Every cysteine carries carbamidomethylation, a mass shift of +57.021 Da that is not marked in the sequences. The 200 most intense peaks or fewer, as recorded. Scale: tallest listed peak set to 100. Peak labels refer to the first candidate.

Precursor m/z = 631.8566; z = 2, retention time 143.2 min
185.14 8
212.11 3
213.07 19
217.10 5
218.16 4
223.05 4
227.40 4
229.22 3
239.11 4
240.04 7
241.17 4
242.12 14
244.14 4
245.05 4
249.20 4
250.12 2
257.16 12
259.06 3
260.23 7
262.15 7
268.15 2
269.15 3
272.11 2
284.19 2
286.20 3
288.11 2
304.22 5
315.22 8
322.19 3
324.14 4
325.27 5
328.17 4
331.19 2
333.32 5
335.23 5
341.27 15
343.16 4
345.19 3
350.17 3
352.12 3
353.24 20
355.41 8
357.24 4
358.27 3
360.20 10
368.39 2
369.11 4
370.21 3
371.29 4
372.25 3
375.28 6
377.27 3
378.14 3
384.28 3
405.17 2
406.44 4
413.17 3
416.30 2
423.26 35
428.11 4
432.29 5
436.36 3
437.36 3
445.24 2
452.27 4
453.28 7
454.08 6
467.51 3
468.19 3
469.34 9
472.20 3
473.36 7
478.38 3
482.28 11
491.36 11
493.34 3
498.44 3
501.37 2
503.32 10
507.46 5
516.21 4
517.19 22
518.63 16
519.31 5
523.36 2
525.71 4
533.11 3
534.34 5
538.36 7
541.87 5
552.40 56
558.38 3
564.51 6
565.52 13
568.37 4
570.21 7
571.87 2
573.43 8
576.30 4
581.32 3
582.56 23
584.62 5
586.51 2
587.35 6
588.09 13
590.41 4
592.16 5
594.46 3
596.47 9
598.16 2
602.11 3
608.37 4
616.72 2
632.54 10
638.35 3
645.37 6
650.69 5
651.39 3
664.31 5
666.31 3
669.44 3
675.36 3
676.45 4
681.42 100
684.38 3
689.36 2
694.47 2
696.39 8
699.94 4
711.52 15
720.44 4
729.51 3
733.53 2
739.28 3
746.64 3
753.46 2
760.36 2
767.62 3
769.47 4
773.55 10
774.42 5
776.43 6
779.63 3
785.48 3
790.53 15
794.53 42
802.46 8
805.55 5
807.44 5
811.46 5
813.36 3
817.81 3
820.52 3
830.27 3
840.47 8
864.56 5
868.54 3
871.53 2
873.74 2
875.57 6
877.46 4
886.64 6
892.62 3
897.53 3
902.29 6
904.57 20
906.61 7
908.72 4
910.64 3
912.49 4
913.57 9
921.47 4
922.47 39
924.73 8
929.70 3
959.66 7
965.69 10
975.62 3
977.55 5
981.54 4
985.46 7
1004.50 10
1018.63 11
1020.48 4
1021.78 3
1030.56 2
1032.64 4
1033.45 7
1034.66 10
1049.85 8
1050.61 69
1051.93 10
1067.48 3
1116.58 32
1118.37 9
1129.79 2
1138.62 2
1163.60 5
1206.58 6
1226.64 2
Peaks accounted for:
260.23 → y2+
423.26 → y3+
552.40 → y4+
681.42 → y5+
794.53 → y6+
922.47 → y7+
1050.61 → y8+
213.07 → b2+
341.27 → b3+
469.34 → b4+
711.52 → b6+
840.47 → b7+
1116.58 → b9+
242.12 → y2-H2O+
904.57 → y7-H2O+
452.27 → b4-NH3+
565.52 → b5-NH3+
694.47 → b6-NH3+
185.14 → a2+
582.56 → b5+ or y9++
Possible sequences:
#1 VLQQIEEYLK: 0.99
Mods: none
Molecular formula: C58H95N13O18
Bonds covered: 8 of 9
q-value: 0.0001
From protein: 19S proteasome non-atpase subunit 8 (CGC20_33515, A0A3S5H7R2)
Stretches of unproven order: V1-L2

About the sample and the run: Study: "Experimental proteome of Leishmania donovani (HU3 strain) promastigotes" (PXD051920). The sample was taken from Leishmania donovani. Deep proteome profiling of Leishmania donovani HU3 promastigotes used for proteogenomic re-annotation of the genome, including new protein-coding genes, N-terminal extensions and post-translational modifications. A single cultured sample was digested by different procedures (S-Trap or in-gel, trypsin or chymotrypsin) and analysed by LC-MS/MS; there are no experimental groups. Conditions of this sample: strain: HU3; material: promastigote cells; time: mid-logarithmic growth phase; medium: RPMI with 10% fetal bovine serum and hemin. Protease: trypsin. Which instrument? LTQ Orbitrap Velos. Fragments were measured at unit resolution, so match them within 0.5 m/z.